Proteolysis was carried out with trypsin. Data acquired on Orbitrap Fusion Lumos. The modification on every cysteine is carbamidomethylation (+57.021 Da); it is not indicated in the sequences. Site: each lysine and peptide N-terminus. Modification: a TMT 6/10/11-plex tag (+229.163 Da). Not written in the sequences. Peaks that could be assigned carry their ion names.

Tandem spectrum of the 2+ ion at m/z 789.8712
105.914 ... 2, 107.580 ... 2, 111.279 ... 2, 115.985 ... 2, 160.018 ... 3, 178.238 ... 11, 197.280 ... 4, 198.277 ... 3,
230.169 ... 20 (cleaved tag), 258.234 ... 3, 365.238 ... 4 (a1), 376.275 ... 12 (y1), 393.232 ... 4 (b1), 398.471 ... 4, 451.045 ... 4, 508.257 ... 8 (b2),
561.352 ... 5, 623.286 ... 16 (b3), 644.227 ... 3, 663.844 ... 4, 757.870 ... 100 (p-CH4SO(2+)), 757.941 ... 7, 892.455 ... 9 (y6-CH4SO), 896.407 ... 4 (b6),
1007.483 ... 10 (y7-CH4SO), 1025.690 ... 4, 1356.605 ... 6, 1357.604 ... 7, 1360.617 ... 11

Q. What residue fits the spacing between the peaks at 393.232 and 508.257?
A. The interval measures 115.025 and matches aspartate (D), residue mass 115.027.

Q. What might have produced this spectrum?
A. YDDMAACM(ox)K
Posterior probability: 0.90
Close rivals: YDDM(ox)AACMK - 0.10
Localization is not certain.

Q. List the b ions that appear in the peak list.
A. b1, b2, b3 and b6.

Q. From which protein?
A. 14-3-3 domain-containing protein (YWHAZ, A0ABI7YC41), residues 19 to 27.

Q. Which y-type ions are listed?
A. y1.

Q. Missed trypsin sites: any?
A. No missed cleavages.